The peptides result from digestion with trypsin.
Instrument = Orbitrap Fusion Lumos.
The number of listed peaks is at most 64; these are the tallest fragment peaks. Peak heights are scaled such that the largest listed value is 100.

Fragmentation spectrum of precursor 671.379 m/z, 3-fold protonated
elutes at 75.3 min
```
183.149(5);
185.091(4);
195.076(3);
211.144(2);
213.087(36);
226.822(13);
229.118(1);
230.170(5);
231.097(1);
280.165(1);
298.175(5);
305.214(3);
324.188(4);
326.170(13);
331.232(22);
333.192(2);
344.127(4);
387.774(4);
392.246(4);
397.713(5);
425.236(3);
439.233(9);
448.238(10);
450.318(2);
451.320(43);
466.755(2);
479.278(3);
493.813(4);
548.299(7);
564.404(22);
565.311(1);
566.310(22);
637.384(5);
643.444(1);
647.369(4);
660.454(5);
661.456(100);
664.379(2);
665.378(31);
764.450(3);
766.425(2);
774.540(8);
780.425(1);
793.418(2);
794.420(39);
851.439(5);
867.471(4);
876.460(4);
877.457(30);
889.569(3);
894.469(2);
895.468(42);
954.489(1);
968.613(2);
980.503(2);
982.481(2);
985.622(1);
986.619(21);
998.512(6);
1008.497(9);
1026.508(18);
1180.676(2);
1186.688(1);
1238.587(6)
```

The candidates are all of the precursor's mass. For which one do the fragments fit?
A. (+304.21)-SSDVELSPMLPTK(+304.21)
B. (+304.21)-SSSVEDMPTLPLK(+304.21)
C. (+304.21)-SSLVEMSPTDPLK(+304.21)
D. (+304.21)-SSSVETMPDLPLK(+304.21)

D

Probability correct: 0.99
Peaks accounted for: y3 (661.456), y1 (451.320), b6 (895.468), b5 (794.420), internal PD (213.087), b4 (665.378), b6-18 (877.457), b3 (566.310), y2 (564.404), y3^2+ (331.232), y6 (986.619), b7 (1026.508), internal PDL (326.170), b7-18 (1008.497), y4 (774.540), b3-18 (548.299), b9 (1238.587), a7 (998.512), a4 (637.384), internal LP-28 (183.149), internal PD-28 (185.091), internal MPD (344.127), y4^2+ (387.774), a6 (867.471), y6^2+ (493.813), b1 (392.246), b4-18 (647.369), y5 (889.569), tag ion (305.214), b2 (479.278), internal LP (211.144), a5 (766.425), y6-18 (968.613), y3-18 (643.444), internal ET (231.097), internal VE (229.118)